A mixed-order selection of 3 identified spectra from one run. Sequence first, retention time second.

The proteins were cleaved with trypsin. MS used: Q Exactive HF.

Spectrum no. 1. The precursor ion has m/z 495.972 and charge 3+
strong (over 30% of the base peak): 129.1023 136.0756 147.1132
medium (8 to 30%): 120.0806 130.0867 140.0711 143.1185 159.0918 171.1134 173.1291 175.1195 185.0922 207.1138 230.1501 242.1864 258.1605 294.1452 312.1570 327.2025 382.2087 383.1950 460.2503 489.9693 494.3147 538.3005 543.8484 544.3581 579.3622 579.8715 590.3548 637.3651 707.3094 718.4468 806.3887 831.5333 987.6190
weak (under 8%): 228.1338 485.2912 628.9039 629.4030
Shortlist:
- QTVAVGVIKDVTKK, 99%
Explained peaks: y1-18 (129.1023); y1-17 (130.0867); int. VA-28 (143.1185); y1 (147.1132); int. VA (171.1134); int. AVG (228.1338); int. TK (230.1501); int. IK (242.1864); b3-17 (312.1570); int. VAVG (327.2025); b4-18 (382.2087); b4-17 (383.1950); prec-18^3 (489.9693); y9^2 (494.3147); b6-18 (538.3005); y10^2 (543.8484); y11^2 (579.3622); y5 (590.3548); y12^2 (628.9039); y12^2 M+1 (629.4030); b7-18 (637.3651); y6 (718.4468); y7 (831.5333); y9 (987.6190)
RT: 32.3 min

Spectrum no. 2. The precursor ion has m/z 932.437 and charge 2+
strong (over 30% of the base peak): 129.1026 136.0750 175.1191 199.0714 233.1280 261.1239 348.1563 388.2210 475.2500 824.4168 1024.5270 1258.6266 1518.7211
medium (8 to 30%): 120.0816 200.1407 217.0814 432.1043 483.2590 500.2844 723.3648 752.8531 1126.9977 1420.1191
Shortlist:
- [Acetyl]-SSEPYSFSLTTFSPSGK, 99%
Explained peaks: immonium F (120.0816); y1-18 (129.1026); immonium Y (136.0750); b2-18 (199.0714); b2 (217.0814); int. PY-28 (233.1280); int. PY (261.1239); int. PYS (348.1563); y4 (388.2210); y5 (475.2500); y7 (723.3648); y8 (824.4168); y10 (1024.5270); y12 (1258.6266)
RT: 113.3 min

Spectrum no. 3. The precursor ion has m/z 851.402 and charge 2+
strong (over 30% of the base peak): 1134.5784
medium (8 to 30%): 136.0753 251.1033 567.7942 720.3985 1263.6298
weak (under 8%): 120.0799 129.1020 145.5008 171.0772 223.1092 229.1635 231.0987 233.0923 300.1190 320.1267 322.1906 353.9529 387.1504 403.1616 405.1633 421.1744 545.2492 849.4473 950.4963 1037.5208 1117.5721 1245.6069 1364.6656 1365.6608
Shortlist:
- YSSTEPSTEGEVIFR, 99%
Explained peaks: immonium F (120.0799); immonium Y (136.0753); a2 (223.1092); int. TE (231.0987); b2-18 (233.0923); b2 (251.1033); b3-18 (320.1267); y2 (322.1906); int. SSTE (405.1633); b4-18 (421.1744); y10^2 (567.7942); y6 (720.3985); y7 (849.4473); y8 (950.4963); y9 (1037.5208); y10-17 (1117.5721); y10 (1134.5784); y11-18 (1245.6069); y11 (1263.6298); y12 (1364.6656); y12 M+1 (1365.6608)
RT: 58.7 min